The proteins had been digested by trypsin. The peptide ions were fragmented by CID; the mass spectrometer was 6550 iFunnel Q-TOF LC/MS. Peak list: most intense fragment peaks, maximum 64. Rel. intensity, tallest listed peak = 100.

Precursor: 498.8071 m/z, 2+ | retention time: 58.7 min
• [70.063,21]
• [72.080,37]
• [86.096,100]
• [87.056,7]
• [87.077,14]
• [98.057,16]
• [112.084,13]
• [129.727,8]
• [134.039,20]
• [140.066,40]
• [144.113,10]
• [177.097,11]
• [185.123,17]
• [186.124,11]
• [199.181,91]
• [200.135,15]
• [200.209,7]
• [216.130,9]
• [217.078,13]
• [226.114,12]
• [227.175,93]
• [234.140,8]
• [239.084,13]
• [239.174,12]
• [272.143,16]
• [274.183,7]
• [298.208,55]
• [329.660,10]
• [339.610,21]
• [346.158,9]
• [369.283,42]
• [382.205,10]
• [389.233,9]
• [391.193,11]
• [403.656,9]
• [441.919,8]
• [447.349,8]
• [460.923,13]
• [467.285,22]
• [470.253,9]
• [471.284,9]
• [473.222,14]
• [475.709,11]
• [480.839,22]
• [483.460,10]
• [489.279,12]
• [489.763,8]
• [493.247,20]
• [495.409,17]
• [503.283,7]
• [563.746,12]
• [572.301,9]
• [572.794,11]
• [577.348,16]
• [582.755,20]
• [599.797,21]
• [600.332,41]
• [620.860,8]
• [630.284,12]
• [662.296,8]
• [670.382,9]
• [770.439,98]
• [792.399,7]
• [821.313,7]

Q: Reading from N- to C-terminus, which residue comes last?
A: K, that is, lysine.

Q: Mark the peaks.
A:
y3 +IEK: 389.233
y4 +N: 503.283
y5 +P: 600.332
y7 +AV: 770.439
b2 +LL: 227.175
b3 +A: 298.208
a2: 199.181
internal-AVPN: 382.205
imm. P: 70.063
imm. V: 72.080
imm. L/I: 86.096
imm. N: 87.056

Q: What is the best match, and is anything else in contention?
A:
1) LLAVPNIEK: very likely, 95%

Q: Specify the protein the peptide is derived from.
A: K Homology domain-containing protein (L484_011867, W9S1W8, Morus notabilis), residues 856 to 864.

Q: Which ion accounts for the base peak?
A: Identity of m/z 86.096: imm. L/I - the immonium ion of leucine or isoleucine.

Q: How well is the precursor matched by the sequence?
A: From the calculated m/z, 498.8080, an error of -1.9 ppm follows.